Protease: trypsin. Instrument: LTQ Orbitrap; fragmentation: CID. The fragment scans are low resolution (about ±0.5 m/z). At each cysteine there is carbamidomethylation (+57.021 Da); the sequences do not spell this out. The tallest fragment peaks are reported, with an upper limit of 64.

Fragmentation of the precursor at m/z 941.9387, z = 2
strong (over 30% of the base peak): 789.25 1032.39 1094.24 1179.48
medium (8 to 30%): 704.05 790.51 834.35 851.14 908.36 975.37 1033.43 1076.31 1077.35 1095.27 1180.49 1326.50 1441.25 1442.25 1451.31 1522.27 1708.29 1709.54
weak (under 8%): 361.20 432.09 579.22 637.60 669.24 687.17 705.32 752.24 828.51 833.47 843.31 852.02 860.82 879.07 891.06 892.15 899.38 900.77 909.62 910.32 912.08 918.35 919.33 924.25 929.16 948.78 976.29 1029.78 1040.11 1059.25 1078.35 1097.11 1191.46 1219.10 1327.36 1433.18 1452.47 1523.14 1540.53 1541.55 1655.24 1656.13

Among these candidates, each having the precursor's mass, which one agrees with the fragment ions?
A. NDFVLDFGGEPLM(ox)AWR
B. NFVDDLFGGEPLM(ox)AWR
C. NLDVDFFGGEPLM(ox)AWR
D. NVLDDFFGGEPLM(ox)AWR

NLDVDFFGGEPLM(ox)AWR, labeled C. How many b and y ions does each candidate match? 16 for A, 16 for B, 21 for C and 18 for D.

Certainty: 90%
Marked peaks: y2 (361.20) | y3 (432.09) | y4 (579.22) | b6-NH3 (687.17) | b6 (704.05) | y6 (789.25) | b7-NH3 (834.35) | b7 (851.14) | b7 13C (852.02) | b8-NH3 (891.06) | b8-NH3 13C (892.15) | b8 (908.36) | y7 (918.35) | y7 13C (919.33) | y8 (975.37) | y8 13C (976.29) | y9 (1032.39) | y9 13C (1033.43) | b10-H2O (1076.31) | b10-NH3 (1077.35) | b10-NH3 13C (1078.35) | b10 (1094.24) | b10 13C (1095.27) | y10 (1179.48) | y10 13C (1180.49) | b11 (1191.46) | y11 (1326.50) | y11 13C (1327.36) | y12 (1441.25) | b13 (1451.31) | b13 13C (1452.47) | b14 (1522.27) | b14 13C (1523.14) | y13 (1540.53) | y13 13C (1541.55) | b15 (1708.29)